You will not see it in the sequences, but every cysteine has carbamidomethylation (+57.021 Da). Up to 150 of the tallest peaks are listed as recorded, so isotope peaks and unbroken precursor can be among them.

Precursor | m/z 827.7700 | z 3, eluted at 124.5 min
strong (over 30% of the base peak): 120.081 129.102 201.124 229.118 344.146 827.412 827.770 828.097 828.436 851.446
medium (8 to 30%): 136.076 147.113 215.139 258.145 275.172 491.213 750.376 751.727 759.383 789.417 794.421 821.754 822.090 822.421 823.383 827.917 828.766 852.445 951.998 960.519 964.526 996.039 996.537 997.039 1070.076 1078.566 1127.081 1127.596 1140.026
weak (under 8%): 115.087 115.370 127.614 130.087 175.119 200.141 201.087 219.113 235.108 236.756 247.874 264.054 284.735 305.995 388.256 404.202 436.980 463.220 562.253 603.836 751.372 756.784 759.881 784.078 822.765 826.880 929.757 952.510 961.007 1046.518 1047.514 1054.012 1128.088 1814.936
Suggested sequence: DLDFAQQKLTDKNLGFQMLQK - very likely
PTMs: none
Formula: C110H177N29O34S
Calculated monoisotopic mass: 2480.2733 Da
Precursor mass error: +6.0 ppm
Backbone bonds with an ion: 13 of 20
Protein: SURP and G-patch domain-containing protein 2 (SUGP2, Q8IX01)
Protein's organism: Homo sapiens
Fragment matches:
- 120.08: imm. F
- 129.10: y1-H2O
- 130.09: y1-NH3
- 147.11: y1
- 201.12: a2
- 215.14: int(LT)
- 219.11: int(FA)
- 229.12: b2
- 258.15: y2-NH3
- 275.17: y2
- 344.15: b3
- 388.26: y3
- 463.22: a4
- 491.21: b4
- 562.25: b5
- 603.84: y10 2+
- 750.38: b13-H2O 2+
- 751.73: y19 3+
- 759.38: b13 2+
- 759.88: b13 2+ 13C
- 789.42: y20 3+
- 794.42: y6
- 821.75: precursor-H2O 3+
- 822.09: precursor-NH3 3+
- 822.42: precursor-NH3 3+ 13C
- 827.77: precursor 3+
- 828.10: precursor 3+ 13C
- 828.44: precursor 3+ 13C2
- 828.77: precursor 3+ 13C3
- 851.45: y7
- 852.45: y7 13C
- 952.00: y16-NH3 2+
- 960.52: y16 2+
- 964.53: y8
- 996.04: y17 2+
- 996.54: y17 2+ 13C
- 997.04: y17 2+ 13C2
- 1047.51: b18 2+
- 1078.57: y9
- 1127.08: y19 2+

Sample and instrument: Sample origin: Homo sapiens. Recorded for this sample: strain: K562; material: nuclear fraction; extract: total protein; method: nanoLC-MS/MS Q Exactive Plus, data-dependent. enzyme=trypsin. Peptides were fragmented with HCD.